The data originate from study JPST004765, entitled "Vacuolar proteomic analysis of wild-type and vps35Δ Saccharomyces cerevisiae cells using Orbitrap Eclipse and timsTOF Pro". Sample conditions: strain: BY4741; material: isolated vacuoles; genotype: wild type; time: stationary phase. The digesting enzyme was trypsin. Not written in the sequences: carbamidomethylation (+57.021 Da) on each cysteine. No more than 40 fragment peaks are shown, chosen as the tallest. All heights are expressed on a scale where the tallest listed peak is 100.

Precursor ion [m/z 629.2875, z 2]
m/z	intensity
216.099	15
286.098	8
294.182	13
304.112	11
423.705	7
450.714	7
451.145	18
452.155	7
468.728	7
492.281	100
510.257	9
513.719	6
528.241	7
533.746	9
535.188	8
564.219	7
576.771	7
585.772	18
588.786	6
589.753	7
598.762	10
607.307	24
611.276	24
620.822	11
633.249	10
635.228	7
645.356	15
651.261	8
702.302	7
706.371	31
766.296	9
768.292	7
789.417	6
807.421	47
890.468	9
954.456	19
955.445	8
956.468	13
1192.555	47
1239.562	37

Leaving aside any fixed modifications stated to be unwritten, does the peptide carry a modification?
Yes. To be listed: oxidation on M4.

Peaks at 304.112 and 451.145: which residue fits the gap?
The match is methionine (M) with oxidation: gap 147.033, residue mass 147.035.

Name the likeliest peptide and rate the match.
SSEM(+15.99)TVDPTFK
How sure: very strong

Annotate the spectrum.
286.098 (b3-H2O), 294.182 (y2), 304.112 (b3), 451.145 (b4), 468.728 (y8-H2O++), 492.281 (y4), 533.746 (y9-NH3++), 576.771 (y10-H2O++), 585.772 (y10++), 607.307 (y5), 633.249 (b6-H2O), 651.261 (b6), 706.371 (y6), 766.296 (b7), 789.417 (y7-H2O), 807.421 (y7), 954.456 (y8)

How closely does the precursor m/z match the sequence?
Theory gives m/z 629.2870; the error is then +0.8 ppm.

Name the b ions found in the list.
b3, b4, b6 and b7.